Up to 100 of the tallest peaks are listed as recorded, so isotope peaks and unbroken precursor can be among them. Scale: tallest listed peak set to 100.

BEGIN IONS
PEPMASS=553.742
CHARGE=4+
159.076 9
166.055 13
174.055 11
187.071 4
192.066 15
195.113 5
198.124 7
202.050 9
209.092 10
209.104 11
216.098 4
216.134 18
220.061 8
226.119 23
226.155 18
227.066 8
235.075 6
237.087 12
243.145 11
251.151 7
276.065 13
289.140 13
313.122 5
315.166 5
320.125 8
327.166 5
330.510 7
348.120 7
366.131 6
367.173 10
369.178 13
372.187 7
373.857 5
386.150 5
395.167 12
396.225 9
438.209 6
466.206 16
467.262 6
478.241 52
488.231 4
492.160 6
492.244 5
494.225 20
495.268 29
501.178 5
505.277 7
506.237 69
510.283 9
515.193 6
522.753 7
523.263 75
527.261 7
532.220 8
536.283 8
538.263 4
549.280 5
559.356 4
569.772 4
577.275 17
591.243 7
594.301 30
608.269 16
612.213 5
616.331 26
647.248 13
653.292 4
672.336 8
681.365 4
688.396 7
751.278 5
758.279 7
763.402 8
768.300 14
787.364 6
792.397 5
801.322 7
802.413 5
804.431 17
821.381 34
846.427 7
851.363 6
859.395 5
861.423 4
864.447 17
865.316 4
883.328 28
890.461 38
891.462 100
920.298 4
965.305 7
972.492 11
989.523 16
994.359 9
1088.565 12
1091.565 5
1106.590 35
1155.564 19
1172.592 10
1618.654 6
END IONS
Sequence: KGEAHAPKSM(+15.99)FEDC(+57.02)NKEW(+31.99), probability 90%
Molecular formula: C93H138N26O33S2 | Explained intensity: 35% | Bonds covered: 10 of 17 | Organism: Caenorhabditis elegans
What each peak is:
* 237.087 = y1
* 366.131 = y2
* 494.225 = y3
* 608.269 = y4
* 768.300 = y5
* 883.328 = y6
* 1618.654 = y12
* 315.166 = b3
* 523.263 = b5
* 594.301 = b6
* 527.261 = b10^2+
* 348.120 = y2-H2O
* 591.243 = y4-NH3
* 751.278 = y5-NH3
* 865.316 = y6-H2O
* 994.359 = y7-H2O
* 801.322 = y12-NH3^2+
* 369.178 = b4-NH3
* 506.237 = b5-NH3
* 577.275 = b6-NH3
* 289.140 = b6-NH3^2+
* 989.523 = b10-CH4SO
* 851.363 = b15-NH3^2+
* 495.268 = a5
* 372.187 = internal NKE
* 395.167 = internal GEAH
* 532.220 = internal C(+57.02)NKE

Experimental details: Taxon: Caenorhabditis elegans. Peptides were produced with chymotrypsin as the protease.